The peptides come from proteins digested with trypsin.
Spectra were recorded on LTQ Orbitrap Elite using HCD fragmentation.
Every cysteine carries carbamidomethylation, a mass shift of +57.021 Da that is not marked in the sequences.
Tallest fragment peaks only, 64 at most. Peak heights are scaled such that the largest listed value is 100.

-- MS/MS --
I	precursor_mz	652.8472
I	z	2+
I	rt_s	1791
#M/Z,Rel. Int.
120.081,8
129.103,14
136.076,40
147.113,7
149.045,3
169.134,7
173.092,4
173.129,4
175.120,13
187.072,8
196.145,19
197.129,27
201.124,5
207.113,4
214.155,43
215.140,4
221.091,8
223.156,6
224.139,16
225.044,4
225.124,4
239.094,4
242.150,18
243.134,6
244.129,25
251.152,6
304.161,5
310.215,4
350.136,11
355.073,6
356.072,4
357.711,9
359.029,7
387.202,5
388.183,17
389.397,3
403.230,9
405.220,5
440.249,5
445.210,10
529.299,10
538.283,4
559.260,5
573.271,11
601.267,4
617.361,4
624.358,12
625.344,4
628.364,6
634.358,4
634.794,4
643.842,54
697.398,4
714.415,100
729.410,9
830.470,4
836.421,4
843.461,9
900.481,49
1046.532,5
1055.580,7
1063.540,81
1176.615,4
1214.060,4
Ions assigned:
mz,ion
136.08,imm Y
175.12,y1
187.07,GE internal
197.13,TI-H2O internal
214.16,a2
215.14,TI internal
221.09,YG internal
224.14,b2-H2O
225.12,b2-NH3
242.15,b2
304.16,y2
350.14,YGE internal
357.71,y6²⁺
387.20,b3-H2O
388.18,b3-NH3
403.23,y3
405.22,b3
445.21,b4-NH3
573.27,b5-H2O
617.36,y5
643.84,p-H2O²⁺
697.40,y6-NH3
714.42,y6
843.46,y7
900.48,y8
1063.54,y9
1176.62,y10
Match: QLYGEPTIVER (99%)
PTMs: none
Formula: C58H93N15O19
Calculated monoisotopic mass: 1303.6772 Da
Precursor error: +2.0 ppm
Stretches of unproven order: T7-I8